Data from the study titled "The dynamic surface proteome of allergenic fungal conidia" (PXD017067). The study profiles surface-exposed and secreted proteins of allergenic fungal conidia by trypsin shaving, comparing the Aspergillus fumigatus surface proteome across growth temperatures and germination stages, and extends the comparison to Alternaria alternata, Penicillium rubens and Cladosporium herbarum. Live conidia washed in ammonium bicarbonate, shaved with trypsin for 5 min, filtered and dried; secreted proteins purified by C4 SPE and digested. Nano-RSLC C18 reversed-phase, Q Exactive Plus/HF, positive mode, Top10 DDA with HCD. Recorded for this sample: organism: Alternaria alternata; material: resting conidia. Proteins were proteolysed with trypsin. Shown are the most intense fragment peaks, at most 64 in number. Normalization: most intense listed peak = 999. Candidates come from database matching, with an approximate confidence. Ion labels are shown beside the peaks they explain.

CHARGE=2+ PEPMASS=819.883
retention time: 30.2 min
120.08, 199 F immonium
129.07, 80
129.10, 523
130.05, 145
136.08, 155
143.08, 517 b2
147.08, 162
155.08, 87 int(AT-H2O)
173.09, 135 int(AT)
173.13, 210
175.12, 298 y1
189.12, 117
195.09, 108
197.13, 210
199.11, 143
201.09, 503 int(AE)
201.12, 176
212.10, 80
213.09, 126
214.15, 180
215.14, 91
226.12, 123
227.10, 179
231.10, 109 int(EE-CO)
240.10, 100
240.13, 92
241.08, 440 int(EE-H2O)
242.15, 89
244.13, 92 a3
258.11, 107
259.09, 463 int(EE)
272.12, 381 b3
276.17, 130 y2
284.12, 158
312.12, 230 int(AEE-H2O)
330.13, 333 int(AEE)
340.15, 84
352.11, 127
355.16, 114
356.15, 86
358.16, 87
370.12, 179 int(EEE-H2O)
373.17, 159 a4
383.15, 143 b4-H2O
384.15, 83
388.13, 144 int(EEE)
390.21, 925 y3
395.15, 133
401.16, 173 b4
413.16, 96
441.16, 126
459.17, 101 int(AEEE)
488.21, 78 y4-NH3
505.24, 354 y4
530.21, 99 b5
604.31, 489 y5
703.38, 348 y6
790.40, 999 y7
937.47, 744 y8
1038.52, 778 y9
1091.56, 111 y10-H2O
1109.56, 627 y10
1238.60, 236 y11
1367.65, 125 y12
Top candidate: AAEEEATFSVVDNTR (0.99)
Modified residues: none | Cleavages seen: 13 of 14 | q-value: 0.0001 | Neutral mass: 1637.751 Da | Cleavage: one end was not made by the enzyme | Order not shown by the fragments: none